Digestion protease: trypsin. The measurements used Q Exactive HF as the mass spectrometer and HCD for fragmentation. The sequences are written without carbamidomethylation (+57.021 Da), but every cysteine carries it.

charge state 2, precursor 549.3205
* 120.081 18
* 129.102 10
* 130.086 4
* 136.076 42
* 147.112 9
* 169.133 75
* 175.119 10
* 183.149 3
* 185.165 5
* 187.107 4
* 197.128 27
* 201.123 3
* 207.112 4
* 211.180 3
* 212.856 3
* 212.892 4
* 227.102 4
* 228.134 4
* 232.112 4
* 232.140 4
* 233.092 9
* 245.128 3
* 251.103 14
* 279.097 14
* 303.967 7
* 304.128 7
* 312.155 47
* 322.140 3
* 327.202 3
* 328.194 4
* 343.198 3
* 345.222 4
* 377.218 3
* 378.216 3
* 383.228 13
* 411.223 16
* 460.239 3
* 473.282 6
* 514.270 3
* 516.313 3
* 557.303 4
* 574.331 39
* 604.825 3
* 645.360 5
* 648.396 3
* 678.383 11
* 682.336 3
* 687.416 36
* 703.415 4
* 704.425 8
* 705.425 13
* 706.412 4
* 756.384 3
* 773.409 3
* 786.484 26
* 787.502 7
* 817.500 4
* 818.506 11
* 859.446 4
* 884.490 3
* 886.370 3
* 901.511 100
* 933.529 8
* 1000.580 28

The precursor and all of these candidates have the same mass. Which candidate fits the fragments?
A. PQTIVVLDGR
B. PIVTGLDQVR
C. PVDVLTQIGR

Option C. Matched b and y ion counts: 3 for A, 2 for B and 12 for C.

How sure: 99%
What each peak is:
y1 175.119
y2 232.140
y3 345.222
y4 473.282
y5 574.331
y6 687.416
y7 786.484
y8 901.511
y9 1000.580
b2 197.128
b3 312.155
b4 411.223
y3-NH3 328.194
y5-NH3 557.303
y8-NH3 884.490
a2 169.133
a4 383.228
int. LTQ 343.198